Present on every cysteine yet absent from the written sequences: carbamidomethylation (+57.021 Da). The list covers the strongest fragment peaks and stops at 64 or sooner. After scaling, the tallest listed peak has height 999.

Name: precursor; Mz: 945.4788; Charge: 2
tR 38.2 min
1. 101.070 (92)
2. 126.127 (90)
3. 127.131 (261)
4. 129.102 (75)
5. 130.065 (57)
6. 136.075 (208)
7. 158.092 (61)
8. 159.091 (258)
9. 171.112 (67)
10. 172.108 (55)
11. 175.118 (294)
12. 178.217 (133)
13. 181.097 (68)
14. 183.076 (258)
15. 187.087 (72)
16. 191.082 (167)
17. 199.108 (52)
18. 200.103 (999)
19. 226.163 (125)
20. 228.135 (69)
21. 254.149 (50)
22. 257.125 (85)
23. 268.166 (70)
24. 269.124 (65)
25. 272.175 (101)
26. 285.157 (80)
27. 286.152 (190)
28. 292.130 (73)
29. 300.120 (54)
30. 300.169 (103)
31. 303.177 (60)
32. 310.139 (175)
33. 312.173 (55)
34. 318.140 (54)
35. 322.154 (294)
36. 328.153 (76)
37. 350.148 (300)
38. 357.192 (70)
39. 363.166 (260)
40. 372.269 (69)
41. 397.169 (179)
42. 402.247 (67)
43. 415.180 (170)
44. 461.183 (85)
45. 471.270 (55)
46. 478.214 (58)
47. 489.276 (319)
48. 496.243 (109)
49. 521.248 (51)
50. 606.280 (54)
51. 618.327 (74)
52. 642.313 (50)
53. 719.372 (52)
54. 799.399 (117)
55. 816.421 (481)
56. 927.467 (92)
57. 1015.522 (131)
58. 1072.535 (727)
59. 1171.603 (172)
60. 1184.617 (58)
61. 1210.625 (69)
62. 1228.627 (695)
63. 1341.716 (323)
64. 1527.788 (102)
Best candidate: AQYWLGVGAQPTESVQR
Probability correct: 99%
PTMs: none | Chemical formula: C84H128N24O26 | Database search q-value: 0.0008 | Species: Actinosynnema pretiosum | Precursor neutral mass: 1888.943 Da | Order not shown by the fragments: A1-Q2, G6-V7, A9-Q10
Peak labels:
1. 101.070 (92) <immonium Q>
2. 126.127 (90) <unassigned>
3. 127.131 (261) <unassigned>
4. 129.102 (75) <unassigned>
5. 130.065 (57) <unassigned>
6. 136.075 (208) <immonium Y>
7. 158.092 (61) <y1-NH3>
8. 159.091 (258) <immonium W>
9. 171.112 (67) <internal LG>
10. 172.108 (55) <a2>
11. 175.118 (294) <y1>
12. 178.217 (133) <unassigned>
13. 181.097 (68) <internal PT-H2O>
14. 183.076 (258) <b2-NH3>
15. 187.087 (72) <unassigned>
16. 191.082 (167) <unassigned>
17. 199.108 (52) <internal PT>
18. 200.103 (999) <b2>
19. 226.163 (125) <unassigned>
20. 228.135 (69) <internal VQ>
21. 254.149 (50) <unassigned>
22. 257.125 (85) <internal GAQ>
23. 268.166 (70) <unassigned>
24. 269.124 (65) <unassigned>
25. 272.175 (101) <internal WL-CO>
26. 285.157 (80) <internal GVGA>
27. 286.152 (190) <y2-NH3>
28. 292.130 (73) <internal QY>
29. 300.120 (54) <unassigned>
30. 300.169 (103) <internal WL>
31. 303.177 (60) <y2>
32. 310.139 (175) <internal PTE-H2O>
33. 312.173 (55) <unassigned>
34. 318.140 (54) <unassigned>
35. 322.154 (294) <internal YW-CO>
36. 328.153 (76) <internal PTE>
37. 350.148 (300) <internal YW>
38. 357.192 (70) <internal WLG>
39. 363.166 (260) <b3>
40. 372.269 (69) <unassigned>
41. 397.169 (179) <unassigned>
42. 402.247 (67) <y3>
43. 415.180 (170) <internal PTES>
44. 461.183 (85) <unassigned>
45. 471.270 (55) <y4-H2O>
46. 478.214 (58) <unassigned>
47. 489.276 (319) <y4>
48. 496.243 (109) <unassigned>
49. 521.248 (51) <unassigned>
50. 606.280 (54) <unassigned>
51. 618.327 (74) <y5>
52. 642.313 (50) <internal PTESVQ>
53. 719.372 (52) <y6>
54. 799.399 (117) <y7-NH3>
55. 816.421 (481) <y7>
56. 927.467 (92) <unassigned>
57. 1015.522 (131) <y9>
58. 1072.535 (727) <y10>
59. 1171.603 (172) <b11>
60. 1184.617 (58) <unassigned>
61. 1210.625 (69) <y12-H2O>
62. 1228.627 (695) <y12>
63. 1341.716 (323) <y13>
64. 1527.788 (102) <y14>

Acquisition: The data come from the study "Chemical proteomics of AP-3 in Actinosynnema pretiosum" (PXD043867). Origin (species): Actinosynnema pretiosum. Sample conditions: strain: ATCC 31280; material: mycelium cell lysate; genotype: wild type; extract: photoaffinity probe pull-down, streptavidin enrichment; tmt mix: dead-YNE control probe (126) and QG-YNE AP-3 probe (127). Proteins were digested with trypsin. MS/MS on Orbitrap Fusion Lumos, fragmentation by HCD.